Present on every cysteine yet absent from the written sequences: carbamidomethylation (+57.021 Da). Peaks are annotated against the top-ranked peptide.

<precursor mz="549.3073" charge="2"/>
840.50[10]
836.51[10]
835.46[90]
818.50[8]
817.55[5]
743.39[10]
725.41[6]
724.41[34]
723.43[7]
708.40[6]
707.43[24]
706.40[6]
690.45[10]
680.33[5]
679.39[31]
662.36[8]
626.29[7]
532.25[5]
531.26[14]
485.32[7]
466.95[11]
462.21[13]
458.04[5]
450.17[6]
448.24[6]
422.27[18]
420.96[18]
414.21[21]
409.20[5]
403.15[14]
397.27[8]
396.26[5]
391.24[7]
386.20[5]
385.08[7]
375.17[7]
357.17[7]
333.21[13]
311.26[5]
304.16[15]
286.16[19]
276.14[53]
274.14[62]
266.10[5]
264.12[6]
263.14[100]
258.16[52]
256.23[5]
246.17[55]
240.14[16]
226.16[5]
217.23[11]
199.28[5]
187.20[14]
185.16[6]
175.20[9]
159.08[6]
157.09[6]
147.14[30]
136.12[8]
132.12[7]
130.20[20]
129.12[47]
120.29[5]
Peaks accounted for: [(240.14, "b2-H2O"), (258.16, "b2"), (263.14, "y2"), (391.24, "y3"), (396.26, "b3-H2O"), (397.27, "b3-NH3"), (414.21, "b3"), (420.96, "y7++"), (466.95, "b8++"), (485.32, "y8++"), (690.45, "b6-NH3"), (707.43, "b6"), (708.40, "b6 13C"), (817.55, "b7-H2O"), (818.50, "b7-NH3"), (835.46, "b7"), (836.51, "b7 13C"), (840.50, "y7")]
Call: QERPPVKPF
How sure: confident
Close rivals: -
Chemical formula: C51H80N14O13 | Calculated mass: 1096.6029 Da | Explained intensity: 39% | Backbone bonds with an ion: 6 of 8 | From protein: Immunoglobulin-binding protein 1 (IGBP1, P78318) | Species: Homo sapiens | Stretches of unproven order: P4-V6

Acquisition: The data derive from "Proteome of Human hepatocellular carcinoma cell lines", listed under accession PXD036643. Sample: Homo sapiens. The sample: run type: fraction series; strain: HCCLM3; material: cultured cells; health: hepatocellular carcinoma; medium: DMEM with 10% fetal bovine serum; extract: whole-cell lysate tryptic peptides, high-pH reversed-phase fractionated; fraction: 3. Enzyme: trypsin. Fragmentation was carried out by HCD, with Q Exactive HF as the instrument. Fragments were measured at unit resolution, so match them within 0.5 m/z.